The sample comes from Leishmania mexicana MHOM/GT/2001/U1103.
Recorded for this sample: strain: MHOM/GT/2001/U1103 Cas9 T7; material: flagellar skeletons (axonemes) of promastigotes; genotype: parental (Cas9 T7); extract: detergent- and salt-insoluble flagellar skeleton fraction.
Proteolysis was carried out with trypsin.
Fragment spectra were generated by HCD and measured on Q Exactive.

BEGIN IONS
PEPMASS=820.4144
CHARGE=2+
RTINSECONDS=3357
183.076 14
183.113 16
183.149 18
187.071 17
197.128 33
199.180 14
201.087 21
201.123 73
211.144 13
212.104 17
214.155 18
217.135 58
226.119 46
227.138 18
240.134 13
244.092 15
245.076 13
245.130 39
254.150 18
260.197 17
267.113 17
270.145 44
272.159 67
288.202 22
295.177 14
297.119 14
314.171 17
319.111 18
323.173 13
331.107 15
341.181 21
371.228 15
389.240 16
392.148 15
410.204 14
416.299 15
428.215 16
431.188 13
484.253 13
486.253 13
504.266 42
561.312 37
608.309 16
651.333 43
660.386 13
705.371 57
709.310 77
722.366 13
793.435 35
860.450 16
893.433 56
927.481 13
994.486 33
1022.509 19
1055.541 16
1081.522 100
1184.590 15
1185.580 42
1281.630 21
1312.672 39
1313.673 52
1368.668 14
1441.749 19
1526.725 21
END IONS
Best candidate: SALSSISTGNAFDELK, high
PTMs: none | Molecular formula: C70H114N18O27 | Precursor mass error: +2.5 ppm | Backbone bonds with an ion: 10 of 15 | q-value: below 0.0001 | Measured neutral mass: 1638.814 Da | Order not shown by the fragments: S1-L3, S5-I6, G9-N10, L15-K16
Peak annotations: 260.197 [y2] | 389.240 [y3] | 504.266 [y4] | 651.333 [y5] | 722.366 [y6] | 893.433 [y8] | 994.486 [y9] | 1081.522 [y10] | 1281.630 [y12] | 1368.668 [y13] | 272.159 [b3] | 371.228 [y3-H2O] | 486.253 [y4-H2O] | 254.150 [b3-H2O] | 341.181 [b4-H2O] | 428.215 [b5-H2O]